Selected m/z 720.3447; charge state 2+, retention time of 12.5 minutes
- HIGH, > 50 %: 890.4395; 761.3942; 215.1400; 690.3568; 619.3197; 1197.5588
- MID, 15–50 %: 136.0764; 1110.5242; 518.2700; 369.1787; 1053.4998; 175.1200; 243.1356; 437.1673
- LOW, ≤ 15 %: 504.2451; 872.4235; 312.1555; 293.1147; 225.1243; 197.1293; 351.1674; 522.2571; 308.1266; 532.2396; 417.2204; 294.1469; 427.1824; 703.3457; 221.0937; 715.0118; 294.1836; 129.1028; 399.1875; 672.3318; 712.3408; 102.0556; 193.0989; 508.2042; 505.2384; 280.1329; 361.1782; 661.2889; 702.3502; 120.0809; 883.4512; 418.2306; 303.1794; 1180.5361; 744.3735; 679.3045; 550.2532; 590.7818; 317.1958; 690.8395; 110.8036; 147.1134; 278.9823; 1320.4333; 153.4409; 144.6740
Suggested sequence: ELSGYEAATTNQR
Confidence in the match: almost certain, 99%
Other contenders: nothing close
Chemical formula: C59H94N18O24; Mass error: +4.2 ppm; Bond coverage: 11 of 12; Taxon: Acididesulfobacillus acetoxydans; Observed mass: 1438.675 Da
Peaks accounted for:
- 890.4395: y8
- 761.3942: y7
- 215.1400: a2
- 690.3568: y6
- 619.3197: y5
- 1197.5588: y11
- 136.0764: immonium Y
- 1110.5242: y10
- 518.2700: y4
- 369.1787: b4-H2O
- 1053.4998: y9
- 175.1200: y1
- 243.1356: b2
- 437.1673: internal SGYE
- 872.4235: y8-H2O
- 312.1555: b3-H2O
- 293.1147: internal YE
- 225.1243: b2-H2O
- 522.2571: a5
- 308.1266: internal SGY
- 532.2396: b5-H2O
- 417.2204: y3
- 221.0937: internal GY
- 102.0556: a1
- 193.0989: internal GY-CO
- 661.2889: b6-H2O
- 303.1794: y2
- 1180.5361: y11-NH3
- 744.3735: y7-NH3
- 550.2532: b5

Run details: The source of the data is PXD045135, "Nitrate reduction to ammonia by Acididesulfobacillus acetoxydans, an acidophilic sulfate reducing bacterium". The sample was sourced from Acididesulfobacillus acetoxydans. The sample: strain: DSM 29876; material: cells; medium: anoxic basal medium with glycerol and yeast extract; time: mid-exponential phase; treatment: nitrate as electron acceptor (20 mM nitrate). Proteins were cut into peptides with trypsin. The fragmentation method was HCD, and the measurements were made on Orbitrap Exploris 480.